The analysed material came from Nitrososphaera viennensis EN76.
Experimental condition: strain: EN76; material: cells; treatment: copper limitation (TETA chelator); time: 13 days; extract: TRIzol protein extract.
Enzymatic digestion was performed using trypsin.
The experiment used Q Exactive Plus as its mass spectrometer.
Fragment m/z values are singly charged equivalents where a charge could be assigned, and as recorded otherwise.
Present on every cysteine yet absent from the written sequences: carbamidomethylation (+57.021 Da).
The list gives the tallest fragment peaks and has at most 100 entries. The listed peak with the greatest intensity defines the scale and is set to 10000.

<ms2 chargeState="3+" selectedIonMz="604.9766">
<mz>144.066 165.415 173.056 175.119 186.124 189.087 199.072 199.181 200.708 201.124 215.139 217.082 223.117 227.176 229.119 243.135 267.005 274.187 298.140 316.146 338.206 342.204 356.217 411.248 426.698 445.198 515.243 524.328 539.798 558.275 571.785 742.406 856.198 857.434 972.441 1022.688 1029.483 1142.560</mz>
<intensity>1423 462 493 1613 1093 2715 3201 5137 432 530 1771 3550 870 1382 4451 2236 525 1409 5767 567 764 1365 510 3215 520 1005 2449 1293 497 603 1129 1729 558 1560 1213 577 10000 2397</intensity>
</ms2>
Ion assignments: 175.12 -> y1 +R; 274.19 -> y2 +V; 411.25 -> y3 +H; 524.33 -> y4 +L; 742.41 -> y6 +SM; 857.43 -> y7 +D; 972.44 -> y8 +D; 1029.48 -> y9 +G; 515.24 -> y9++; 1142.56 -> y10 +L; 571.79 -> y10++; 217.08 -> b2 +DT; 316.15 -> b3 +V; 445.20 -> b4 +E; 558.28 -> b5 +I; 199.07 -> b2-H2O; 298.14 -> b3-H2O; 189.09 -> a2; 173.06 -> int GD; 199.18 -> int IL-CO; 201.12 -> int TV; 215.14 -> int EI-CO; 227.18 -> int IL; 229.12 -> int VE; 243.14 -> int EI; 338.21 -> int EIL-H2O; 342.20 -> int VEI; 356.22 -> int EIL
Proposed peptide: DTVEILLGDDSMLHVR (confidence 99%)
Modified residues: none; Share of listed intensity explained: 90%; Bonds covered: 13 of 15; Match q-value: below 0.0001